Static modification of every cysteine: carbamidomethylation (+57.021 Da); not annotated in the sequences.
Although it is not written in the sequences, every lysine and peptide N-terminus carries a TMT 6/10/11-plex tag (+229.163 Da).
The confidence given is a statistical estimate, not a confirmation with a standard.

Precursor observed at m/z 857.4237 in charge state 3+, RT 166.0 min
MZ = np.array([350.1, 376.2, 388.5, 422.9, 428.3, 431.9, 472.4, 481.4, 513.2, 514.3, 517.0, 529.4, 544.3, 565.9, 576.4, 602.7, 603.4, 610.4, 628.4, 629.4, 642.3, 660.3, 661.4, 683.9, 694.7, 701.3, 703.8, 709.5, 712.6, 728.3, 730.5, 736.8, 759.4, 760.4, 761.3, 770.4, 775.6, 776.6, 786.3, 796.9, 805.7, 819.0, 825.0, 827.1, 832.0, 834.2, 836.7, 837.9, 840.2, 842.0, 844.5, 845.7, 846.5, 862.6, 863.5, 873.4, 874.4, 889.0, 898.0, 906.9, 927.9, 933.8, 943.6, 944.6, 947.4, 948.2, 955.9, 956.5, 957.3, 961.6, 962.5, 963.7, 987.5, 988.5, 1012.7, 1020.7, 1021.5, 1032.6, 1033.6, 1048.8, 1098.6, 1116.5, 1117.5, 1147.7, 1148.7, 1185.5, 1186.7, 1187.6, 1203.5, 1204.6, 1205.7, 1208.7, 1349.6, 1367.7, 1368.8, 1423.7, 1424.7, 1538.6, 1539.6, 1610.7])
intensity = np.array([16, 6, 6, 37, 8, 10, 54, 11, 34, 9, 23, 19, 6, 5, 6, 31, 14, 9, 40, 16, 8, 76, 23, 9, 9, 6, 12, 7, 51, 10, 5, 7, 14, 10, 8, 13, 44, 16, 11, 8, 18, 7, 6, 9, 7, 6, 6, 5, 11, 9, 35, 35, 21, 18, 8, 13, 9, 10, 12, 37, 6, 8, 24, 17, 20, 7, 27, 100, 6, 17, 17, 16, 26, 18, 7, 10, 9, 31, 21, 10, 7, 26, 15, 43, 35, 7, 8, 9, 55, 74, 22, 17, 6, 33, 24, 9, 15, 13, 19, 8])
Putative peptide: VVTVFSVADGYSENNVFYGHH [99%]
Modified residues: only the fixed ones
Theoretical neutral mass: 2569.2440 Da
Error: +2.0 ppm
Source protein: WD repeat-containing protein 1 (WDR1, O75083)
Neutral mass: 2569.249 Da
Termini: one end was not made by the enzyme
Stretches of unproven order: V1-V2, G19-H21
Explained peaks: y3 350.1; b2 428.3; y4 513.2; y4+i 514.3; b3 529.4; y10^2 or b10^2 602.7; b4-H2O 610.4; b4 628.4; b4+i 629.4; y5-H2O 642.3; y5 660.3; y5+i 661.4; y11^2 683.9; y12^2 712.6; y6 759.4; b5 775.6; b5+i 776.6; b6-H2O 844.5; b6 862.6; b6+i 863.5; y7 873.4; y7+i 874.4; b15^2 906.9; b7-H2O 943.6; b7-H2O+i 944.6; b16^2 955.9; b7 961.6; y8 987.5; y8+i 988.5; b17-H2O^2 1020.7; b8 1032.6; b8+i 1033.6; y9-H2O 1098.6; y9 1116.5; y9+i 1117.5; b9 1147.7; b9+i 1148.7; y10-H2O 1185.5; b10-H2O 1186.7; y10 1203.5; b10 1204.6; b10+i 1205.7; b11 1367.7; b11+i 1368.8; y12 1423.7; y13 1538.6

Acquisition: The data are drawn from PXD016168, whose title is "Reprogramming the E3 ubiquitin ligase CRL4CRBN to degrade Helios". Organism of origin: Homo sapiens. Protease for the digest: trypsin. Instrument and fragmentation method: Orbitrap Fusion Lumos, CID. Fragment tolerance: 0.5 m/z.